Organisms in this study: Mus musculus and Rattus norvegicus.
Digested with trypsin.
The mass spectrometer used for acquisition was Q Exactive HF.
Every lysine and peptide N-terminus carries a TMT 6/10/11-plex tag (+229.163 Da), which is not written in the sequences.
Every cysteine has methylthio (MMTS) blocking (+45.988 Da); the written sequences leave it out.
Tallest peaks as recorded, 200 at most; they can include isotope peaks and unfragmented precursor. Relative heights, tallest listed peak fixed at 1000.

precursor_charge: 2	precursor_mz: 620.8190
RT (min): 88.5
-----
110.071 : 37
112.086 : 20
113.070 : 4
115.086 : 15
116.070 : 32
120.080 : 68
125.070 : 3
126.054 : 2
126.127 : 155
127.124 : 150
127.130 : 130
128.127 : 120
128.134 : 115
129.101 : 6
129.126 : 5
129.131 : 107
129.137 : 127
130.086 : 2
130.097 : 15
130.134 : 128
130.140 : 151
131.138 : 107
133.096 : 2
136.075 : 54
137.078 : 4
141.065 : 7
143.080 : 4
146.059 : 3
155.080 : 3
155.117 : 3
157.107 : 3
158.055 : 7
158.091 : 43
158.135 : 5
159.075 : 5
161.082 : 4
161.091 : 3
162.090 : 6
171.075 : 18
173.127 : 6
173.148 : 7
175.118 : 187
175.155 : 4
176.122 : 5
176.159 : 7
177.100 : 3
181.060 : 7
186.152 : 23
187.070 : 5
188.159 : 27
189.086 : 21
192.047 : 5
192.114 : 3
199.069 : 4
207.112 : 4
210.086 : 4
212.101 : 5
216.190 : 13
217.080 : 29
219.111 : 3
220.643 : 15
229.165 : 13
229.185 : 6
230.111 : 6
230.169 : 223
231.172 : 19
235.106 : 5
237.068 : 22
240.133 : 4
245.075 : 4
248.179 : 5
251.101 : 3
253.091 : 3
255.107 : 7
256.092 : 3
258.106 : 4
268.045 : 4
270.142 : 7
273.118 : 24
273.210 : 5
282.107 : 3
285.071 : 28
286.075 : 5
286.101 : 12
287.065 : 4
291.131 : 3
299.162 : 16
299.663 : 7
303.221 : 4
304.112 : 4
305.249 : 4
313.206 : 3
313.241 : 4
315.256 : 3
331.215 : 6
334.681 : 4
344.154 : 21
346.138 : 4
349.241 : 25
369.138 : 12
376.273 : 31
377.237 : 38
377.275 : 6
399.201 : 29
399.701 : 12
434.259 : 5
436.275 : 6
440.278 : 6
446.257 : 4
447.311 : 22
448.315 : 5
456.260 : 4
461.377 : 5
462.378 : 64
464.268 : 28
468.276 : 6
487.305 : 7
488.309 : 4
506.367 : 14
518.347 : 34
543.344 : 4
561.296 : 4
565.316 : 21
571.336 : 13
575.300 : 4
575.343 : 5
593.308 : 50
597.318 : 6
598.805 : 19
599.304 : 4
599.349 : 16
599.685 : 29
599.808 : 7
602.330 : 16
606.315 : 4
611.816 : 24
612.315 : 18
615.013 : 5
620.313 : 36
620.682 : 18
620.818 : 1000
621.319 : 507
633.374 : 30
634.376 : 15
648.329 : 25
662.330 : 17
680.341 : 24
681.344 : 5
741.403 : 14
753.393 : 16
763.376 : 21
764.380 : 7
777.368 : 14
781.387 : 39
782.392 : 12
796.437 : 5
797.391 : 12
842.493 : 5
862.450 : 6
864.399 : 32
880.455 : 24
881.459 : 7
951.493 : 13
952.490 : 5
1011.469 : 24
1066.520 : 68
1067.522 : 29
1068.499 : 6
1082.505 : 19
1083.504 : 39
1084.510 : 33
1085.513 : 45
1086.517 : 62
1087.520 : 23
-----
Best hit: FSESTVADR
Conf.: 0.99
Calculated monoisotopic mass: 1239.6298 Da | Precursor mass error: -5.1 ppm | Explained intensity: 74%
Explained peaks: 620.818 prec++, 621.319 prec++ M+1, 230.169 tag ion, 175.118 y1+, 126.127 reporter, 130.140 reporter, 127.124 reporter, 127.130 reporter, 130.134 reporter, 129.137 reporter, 128.127 reporter, 128.134 reporter, 129.131 reporter, 131.138 reporter, 120.080 immonium F, 1066.520 b8+, 593.308 b3+, 158.091 y1-NH3+, 781.387 b5+, 377.237 b1+, 864.399 y8+, 1067.522 b8+ M+1, 464.268 b2+, 349.241 a1+, 648.329 y6+, 680.341 b4+, 611.816 prec-H2O++, 880.455 b6+, 273.118 y2-NH3+, 344.154 y3-NH3+, 763.376 b5-H2O+, 565.316 a3+, 112.086 immonium R-NH3, 231.172 tag ion M+1, 612.315 prec-H2O++ M+1, 662.330 b4-H2O+, 753.393 a5+, 777.368 y7+, 951.493 b7+, 286.101 int SES-H2O, 782.392 b5+ M+1, 881.459 b6+ M+1, 764.380 b5-H2O+ M+1, 436.275 a2+, 862.450 b6-H2O+, 176.122 y1+ M+1, 129.126 reporter, 952.490 b7+ M+1, 681.344 b4+ M+1, 575.300 b3-H2O+, 446.257 b2-H2O+, 561.296 y5+, 304.112 int SES, 157.107 y1-H2O+